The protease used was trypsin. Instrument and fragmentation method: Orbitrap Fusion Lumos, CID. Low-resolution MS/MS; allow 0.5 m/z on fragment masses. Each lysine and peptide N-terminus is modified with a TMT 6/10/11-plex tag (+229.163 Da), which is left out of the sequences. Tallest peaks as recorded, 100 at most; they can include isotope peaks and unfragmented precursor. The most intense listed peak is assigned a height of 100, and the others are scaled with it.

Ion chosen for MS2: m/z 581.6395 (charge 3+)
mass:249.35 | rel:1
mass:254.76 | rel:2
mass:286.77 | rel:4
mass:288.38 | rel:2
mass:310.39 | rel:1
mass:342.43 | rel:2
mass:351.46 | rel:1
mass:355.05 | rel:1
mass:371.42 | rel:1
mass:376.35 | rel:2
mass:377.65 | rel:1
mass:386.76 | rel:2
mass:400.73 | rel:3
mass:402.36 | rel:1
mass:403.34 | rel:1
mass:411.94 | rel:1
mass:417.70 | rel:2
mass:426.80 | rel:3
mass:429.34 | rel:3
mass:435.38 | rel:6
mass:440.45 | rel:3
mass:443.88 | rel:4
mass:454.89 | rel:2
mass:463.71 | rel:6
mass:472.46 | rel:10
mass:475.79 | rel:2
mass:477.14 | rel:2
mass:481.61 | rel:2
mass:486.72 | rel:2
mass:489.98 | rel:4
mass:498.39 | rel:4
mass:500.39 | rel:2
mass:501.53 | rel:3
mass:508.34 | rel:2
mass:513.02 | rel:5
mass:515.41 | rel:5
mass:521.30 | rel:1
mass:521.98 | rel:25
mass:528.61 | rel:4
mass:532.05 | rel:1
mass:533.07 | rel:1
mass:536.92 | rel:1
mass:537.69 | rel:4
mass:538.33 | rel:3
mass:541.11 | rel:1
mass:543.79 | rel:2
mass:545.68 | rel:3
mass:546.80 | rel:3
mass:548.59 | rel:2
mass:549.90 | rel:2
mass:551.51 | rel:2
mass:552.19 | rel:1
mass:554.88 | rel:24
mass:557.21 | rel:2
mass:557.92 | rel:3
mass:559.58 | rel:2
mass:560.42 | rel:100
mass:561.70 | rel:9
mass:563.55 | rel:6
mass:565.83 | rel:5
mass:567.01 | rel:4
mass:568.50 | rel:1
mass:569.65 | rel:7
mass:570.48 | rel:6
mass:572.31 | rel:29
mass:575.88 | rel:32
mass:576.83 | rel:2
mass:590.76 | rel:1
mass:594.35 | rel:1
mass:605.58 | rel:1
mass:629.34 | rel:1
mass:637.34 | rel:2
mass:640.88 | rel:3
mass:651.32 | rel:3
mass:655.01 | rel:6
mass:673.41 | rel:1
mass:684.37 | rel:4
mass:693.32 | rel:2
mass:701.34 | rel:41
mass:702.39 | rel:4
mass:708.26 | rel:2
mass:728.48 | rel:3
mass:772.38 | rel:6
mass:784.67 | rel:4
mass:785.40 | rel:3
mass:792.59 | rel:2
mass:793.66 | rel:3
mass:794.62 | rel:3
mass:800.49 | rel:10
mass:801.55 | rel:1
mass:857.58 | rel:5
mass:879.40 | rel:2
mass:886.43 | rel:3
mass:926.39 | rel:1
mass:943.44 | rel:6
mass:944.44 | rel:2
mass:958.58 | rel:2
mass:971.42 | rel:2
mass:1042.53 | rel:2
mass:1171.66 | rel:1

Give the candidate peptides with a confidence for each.
  ATLGEVGNAEHM(ox)LR (99%)

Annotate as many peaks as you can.
  429.34 b7(2+)
  443.88 y7(2+)
  472.46 y8(2+)
  515.41 b3
  521.98 b9(2+) or y9(2+)
  572.31 y4
  575.88 p-H2O(3+)
  655.01 b11(2+)
  701.34 y5
  702.39 y5 iso1
  728.48 b12(2+)
  772.38 y6
  800.49 b6
  801.55 b6 iso1
  857.58 b7
  886.43 y7
  943.44 y8
  944.44 y8 iso1

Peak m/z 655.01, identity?
The ion observed at m/z 655.01 is b11(2+). It represents the first 11 residues (ATLGEVGNAEH), charge 2+.

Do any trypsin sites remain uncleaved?
No missed sites.

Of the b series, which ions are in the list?
b3, b6, b7, b11 and b12.

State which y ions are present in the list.
y4, y5, y6, y7 and y8.